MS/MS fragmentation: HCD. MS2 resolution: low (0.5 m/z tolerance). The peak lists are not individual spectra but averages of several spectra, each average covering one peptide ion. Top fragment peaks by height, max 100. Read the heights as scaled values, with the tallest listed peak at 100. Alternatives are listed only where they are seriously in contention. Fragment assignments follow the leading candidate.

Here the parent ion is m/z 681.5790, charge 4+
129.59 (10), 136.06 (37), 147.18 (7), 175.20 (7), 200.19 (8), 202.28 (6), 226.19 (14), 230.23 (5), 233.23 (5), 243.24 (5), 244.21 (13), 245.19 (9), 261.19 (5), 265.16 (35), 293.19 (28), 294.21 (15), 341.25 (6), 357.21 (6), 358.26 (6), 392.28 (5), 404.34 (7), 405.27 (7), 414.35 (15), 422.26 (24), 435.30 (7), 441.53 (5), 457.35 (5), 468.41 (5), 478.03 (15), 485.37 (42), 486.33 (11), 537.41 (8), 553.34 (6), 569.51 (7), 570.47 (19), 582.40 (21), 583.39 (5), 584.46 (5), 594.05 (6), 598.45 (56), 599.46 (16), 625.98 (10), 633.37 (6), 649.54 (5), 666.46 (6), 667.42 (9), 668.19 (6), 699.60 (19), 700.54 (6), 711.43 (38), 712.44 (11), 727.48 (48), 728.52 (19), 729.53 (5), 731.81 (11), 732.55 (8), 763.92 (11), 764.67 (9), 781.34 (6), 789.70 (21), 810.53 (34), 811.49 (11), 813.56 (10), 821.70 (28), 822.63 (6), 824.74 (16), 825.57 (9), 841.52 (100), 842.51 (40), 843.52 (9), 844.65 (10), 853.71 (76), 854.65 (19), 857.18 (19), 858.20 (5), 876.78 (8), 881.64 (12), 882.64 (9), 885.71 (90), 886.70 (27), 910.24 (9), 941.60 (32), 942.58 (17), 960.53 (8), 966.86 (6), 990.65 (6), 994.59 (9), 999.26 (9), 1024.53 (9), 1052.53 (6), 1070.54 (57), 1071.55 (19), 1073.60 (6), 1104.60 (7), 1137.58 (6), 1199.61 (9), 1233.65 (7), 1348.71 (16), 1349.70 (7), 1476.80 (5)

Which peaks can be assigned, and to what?
147.18 -> y(1) | 243.24 -> b(4)^2 | 294.21 -> y(2) | 404.34 -> y(3)-18 | 405.27 -> y(3)-17 | 414.35 -> b(3) | 422.26 -> y(3) | 457.35 -> a(4) | 468.41 -> b(4)-17 | 478.03 -> b(8)^2 | 485.37 -> b(4) | 486.33 -> b(4)+i | 537.41 -> y(4) | 569.51 -> y(9)^2 | 570.47 -> a(5) | 598.45 -> b(5) | 625.98 -> y(10)^2 | 666.46 -> y(5) | 699.60 -> y(11)^2 | 727.48 -> b(6) | 728.52 -> b(6)+i | 763.92 -> y(12)^2 | 781.34 -> y(6) | 821.70 -> y(13)^2 | 841.52 -> b(7) | 842.51 -> b(7)+i | 857.18 -> y(14)^2 | 885.71 -> y(15)^2 | 994.59 -> b(9)-17 | 999.26 -> y(17)^2 | 1024.53 -> y(8) | 1137.58 -> y(9) | 1233.65 -> y(10)-17

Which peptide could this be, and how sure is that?
RQEAIENLGADEFLISRDEDQM(+15.99)K - 0.99

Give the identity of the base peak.
The ion b(7) accounts for m/z 841.52: the first 7 residues (RQEAIEN), charge 1+.